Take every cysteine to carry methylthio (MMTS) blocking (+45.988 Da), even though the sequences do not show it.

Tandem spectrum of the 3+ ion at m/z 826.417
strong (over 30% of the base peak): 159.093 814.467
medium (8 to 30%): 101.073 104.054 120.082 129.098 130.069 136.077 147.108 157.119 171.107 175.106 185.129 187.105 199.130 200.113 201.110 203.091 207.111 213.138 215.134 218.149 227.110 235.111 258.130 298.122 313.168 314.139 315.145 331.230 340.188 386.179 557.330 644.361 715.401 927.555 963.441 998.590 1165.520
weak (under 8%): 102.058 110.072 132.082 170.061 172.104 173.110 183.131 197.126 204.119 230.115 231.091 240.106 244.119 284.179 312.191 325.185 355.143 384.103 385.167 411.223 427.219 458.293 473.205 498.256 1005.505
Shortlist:
1. ITQQDFTEMAWQAIVASPEIAK [probable]
Modifications: none | Formula: C111H173N27O35S | Residues whose order the peaks leave open: I1-E8, M9-A10, W11-Q12, P18-E19, A21-K22
Assignments:
y2 +AK	218.149
y3 +I	331.230
y5 +PE	557.330
y6 +S	644.361
y7 +A	715.401
y8 +V	814.467
y9 +I	927.555
y10 +A	998.590
b8	963.441
b10 +MA	1165.520
b2-H2O	197.126
b3-H2O	325.185
AI internal	185.129
TQ internal	230.115
WQ internal	315.145
PEI internal	340.188
PEIA internal	411.223
SPEI internal	427.219
M immonium	104.054
F immonium	120.082
W immonium	159.093

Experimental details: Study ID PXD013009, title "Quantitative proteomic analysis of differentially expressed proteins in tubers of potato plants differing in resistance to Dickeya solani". The sample comes from Solanum tuberosum. The sample: material: tuber tissue. The protein sample was treated with trypsin for digestion. Source instrument: Q Exactive.